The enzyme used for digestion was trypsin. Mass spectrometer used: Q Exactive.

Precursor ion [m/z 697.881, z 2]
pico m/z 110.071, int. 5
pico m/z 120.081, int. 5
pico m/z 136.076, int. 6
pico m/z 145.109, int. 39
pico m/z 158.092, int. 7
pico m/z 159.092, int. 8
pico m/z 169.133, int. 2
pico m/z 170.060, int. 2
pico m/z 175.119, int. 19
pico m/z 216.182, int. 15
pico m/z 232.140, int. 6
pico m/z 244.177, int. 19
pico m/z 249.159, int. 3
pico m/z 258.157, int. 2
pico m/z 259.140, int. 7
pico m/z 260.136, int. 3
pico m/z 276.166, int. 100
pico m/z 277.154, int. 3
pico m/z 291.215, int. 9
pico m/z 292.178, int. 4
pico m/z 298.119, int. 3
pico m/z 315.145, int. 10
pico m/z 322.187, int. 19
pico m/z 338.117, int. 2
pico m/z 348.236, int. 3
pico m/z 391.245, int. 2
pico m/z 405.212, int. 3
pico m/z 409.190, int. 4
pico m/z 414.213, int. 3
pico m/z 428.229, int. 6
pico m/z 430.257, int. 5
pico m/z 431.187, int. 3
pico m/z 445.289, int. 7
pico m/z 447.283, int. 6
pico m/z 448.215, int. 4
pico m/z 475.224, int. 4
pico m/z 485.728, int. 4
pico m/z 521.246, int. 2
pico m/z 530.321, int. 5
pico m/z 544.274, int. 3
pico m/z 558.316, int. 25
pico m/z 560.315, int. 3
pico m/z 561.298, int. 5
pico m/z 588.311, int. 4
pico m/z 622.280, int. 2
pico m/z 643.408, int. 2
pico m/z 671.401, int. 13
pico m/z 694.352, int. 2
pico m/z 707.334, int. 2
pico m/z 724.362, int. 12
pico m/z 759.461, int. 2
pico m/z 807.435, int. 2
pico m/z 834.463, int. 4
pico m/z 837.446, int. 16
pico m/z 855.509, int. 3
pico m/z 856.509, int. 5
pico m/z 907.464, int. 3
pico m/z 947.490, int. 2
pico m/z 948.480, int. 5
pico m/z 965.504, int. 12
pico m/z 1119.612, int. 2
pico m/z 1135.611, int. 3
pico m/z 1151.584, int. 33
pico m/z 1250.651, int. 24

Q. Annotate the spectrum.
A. 175.119 (y1 +R); 276.166 (y2 +T); 448.215 (y4 +GD); 561.298 (y5 +I); 724.362 (y6 +Y); 837.446 (y7 +L); 965.504 (y8 +Q); 1151.584 (y9 +W); 244.177 (b1 +[+144.1021]-V); 430.257 (b2 +W); 558.316 (b3 +Q); 671.401 (b4 +L); 834.463 (b5 +Y); 158.092 (y1-NH3); 258.157 (y2-H2O); 259.140 (y2-NH3); 431.187 (y4-NH3); 544.274 (y5-NH3); 707.334 (y6-NH3); 947.490 (y8-H2O); 948.480 (y8-NH3); 216.182 (a1); 530.321 (a3); 643.408 (a4); 249.159 (LY-CO internal); 277.154 (LY internal); 315.145 (WQ internal); 405.212 (QLY internal); 428.229 (WQL internal); 136.076 (Imm-Y); 159.092 (Imm-W); 145.109 (cleaved tag)

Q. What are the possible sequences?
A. [+144.1021]-VWQLYIGDTR
Est. probability: 0.99

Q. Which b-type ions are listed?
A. b1, b2, b3, b4 and b5.

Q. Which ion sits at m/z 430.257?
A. The peak at m/z 430.257 is the ion b2, which here means the first 2 residues (VW), charge 1+.